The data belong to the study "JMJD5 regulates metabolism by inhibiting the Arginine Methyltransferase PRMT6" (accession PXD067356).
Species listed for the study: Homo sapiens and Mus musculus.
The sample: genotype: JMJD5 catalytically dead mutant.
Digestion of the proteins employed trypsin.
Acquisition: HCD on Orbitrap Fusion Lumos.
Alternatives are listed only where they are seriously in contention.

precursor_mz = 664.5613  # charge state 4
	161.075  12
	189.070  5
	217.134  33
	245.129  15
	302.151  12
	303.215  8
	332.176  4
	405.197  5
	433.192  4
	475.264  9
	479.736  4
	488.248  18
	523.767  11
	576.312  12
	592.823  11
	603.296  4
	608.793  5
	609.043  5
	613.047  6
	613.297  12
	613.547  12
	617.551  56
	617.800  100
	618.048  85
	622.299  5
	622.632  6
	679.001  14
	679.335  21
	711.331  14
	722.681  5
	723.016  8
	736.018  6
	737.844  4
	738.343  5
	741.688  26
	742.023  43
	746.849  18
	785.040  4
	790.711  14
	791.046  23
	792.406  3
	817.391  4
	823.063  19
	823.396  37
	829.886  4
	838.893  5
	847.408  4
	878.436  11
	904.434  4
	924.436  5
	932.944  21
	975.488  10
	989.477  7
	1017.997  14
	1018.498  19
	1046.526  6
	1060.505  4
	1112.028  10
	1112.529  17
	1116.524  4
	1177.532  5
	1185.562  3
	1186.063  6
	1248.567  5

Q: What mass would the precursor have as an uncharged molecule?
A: The value is 2654.216 Da, the product of (m/z − 1.00728) and 4.

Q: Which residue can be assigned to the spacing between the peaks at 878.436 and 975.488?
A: Gap of 97.052 observed, consistent with residue mass 97.053 for proline (P).

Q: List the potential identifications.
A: GMPFGMGLGNTSRSTDAPSQSTGDRK
Certainty: very strong
Competing matches: none

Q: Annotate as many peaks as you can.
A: 303.215 -> y2 | 475.264 -> y4 | 576.312 -> y5 | 332.176 -> y6(2+) | 878.436 -> y8 | 975.488 -> y9 | 488.248 -> y9(2+) | 1046.526 -> y10 | 523.767 -> y10(2+) | 847.408 -> y16(2+) | 904.434 -> y17(2+) | 603.296 -> y17(3+) | 932.944 -> y18(2+) | 622.299 -> y18(3+) | 1017.997 -> y20(2+) | 679.001 -> y20(3+) | 722.681 -> y21(3+) | 1112.028 -> y22(2+) | 741.688 -> y22(3+) | 1185.562 -> y23(2+) | 790.711 -> y23(3+) | 823.063 -> y24(3+) | 617.551 -> y24(4+) | 189.070 -> b2 | 433.192 -> b4 | 479.736 -> y9-NH3(2+) | 838.893 -> y16-NH3(2+) | 924.436 -> y18-NH3(2+) | 161.075 -> a2 | 405.197 -> a4 | 302.151 -> int PFG | 617.800 -> y24(4+)+i | 618.048 -> y24(4+)+2i | 622.632 -> y18(3+)+i | 679.335 -> y20(3+)+i | 723.016 -> y21(3+)+i | 742.023 -> y22(3+)+i | 791.046 -> y23(3+)+i | 823.396 -> y24(3+)+i | 1018.498 -> y20(2+)+i | 1112.529 -> y22(2+)+i | 1186.063 -> y23(2+)+i